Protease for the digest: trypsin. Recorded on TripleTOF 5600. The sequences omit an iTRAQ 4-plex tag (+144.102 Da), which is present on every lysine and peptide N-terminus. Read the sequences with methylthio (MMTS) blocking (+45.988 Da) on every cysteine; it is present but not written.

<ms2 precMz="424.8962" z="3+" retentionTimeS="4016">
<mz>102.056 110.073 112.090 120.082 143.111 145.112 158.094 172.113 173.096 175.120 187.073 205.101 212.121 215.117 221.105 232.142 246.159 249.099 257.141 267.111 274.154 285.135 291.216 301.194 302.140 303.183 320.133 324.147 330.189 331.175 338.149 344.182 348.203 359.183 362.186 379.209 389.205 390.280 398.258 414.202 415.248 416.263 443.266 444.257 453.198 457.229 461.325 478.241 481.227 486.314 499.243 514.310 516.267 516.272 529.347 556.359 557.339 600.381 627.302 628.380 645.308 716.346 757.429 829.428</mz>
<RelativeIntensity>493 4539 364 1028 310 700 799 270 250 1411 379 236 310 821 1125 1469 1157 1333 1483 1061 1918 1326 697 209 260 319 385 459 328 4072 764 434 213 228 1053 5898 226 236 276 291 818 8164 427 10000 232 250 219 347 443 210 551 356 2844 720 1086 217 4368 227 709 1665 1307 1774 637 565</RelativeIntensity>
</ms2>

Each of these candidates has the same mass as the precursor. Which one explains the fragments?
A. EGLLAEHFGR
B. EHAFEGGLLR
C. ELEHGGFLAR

Choose A, EGLLAEHFGR.

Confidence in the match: secure, 99%
Peak assignments: [(175.120, "y1"), (232.142, "y2"), (379.209, "y3"), (516.267, "y4"), (645.308, "y5"), (716.346, "y6"), (829.428, "y7"), (274.154, "b1"), (331.175, "b2"), (444.257, "b3"), (557.339, "b4"), (628.380, "b5"), (757.429, "b6"), (158.094, "y1-NH3"), (215.117, "y2-NH3"), (362.186, "y3-NH3"), (499.243, "y4-NH3"), (627.302, "y5-H2O"), (246.159, "a1"), (303.183, "a2"), (416.263, "a3"), (529.347, "a4"), (600.381, "a5"), (249.099, "EH-H2O internal"), (257.141, "HF-CO internal"), (267.111, "EH internal"), (285.135, "HF internal"), (320.133, "AEH-H2O internal"), (338.149, "AEH internal"), (102.056, "imm(E)"), (110.073, "imm(H)"), (120.082, "imm(F)")]